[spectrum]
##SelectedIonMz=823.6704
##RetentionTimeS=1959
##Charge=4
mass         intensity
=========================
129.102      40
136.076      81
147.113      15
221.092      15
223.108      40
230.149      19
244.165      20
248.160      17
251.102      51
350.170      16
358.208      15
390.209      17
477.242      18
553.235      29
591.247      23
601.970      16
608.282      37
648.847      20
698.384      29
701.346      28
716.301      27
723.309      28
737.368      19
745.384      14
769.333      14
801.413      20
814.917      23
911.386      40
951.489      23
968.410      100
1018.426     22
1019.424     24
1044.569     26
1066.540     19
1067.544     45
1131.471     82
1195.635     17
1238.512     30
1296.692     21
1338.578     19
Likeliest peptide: VRPFNARETSQDAKCVVSMQGNTTSIINPK, 90%
Modified residues: none
Chemical formula: C138H231N43O46S2
Precursor mass error: +0.8 ppm
Explained intensity: 16%
Protein: Kinesin-like protein KIF1C (KIF1C, O43896)
Position in protein: 12-41
Organism: Homo sapiens
Order taken from the database: V1-D12, A13-V16, S18-Q20, G21-I27
Fragment matches: y_1-H2O = 129.102, y_1 = 147.113, y_2 = 244.165, y_3 = 358.208, b_12++ = 701.346, y_14++ = 745.384, b_17++ = 951.489, y_10 = 1044.569

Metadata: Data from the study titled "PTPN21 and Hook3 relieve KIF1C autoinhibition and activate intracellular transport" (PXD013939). This one is from Homo sapiens. Protease used: trypsin. The measurements were made on Orbitrap Fusion.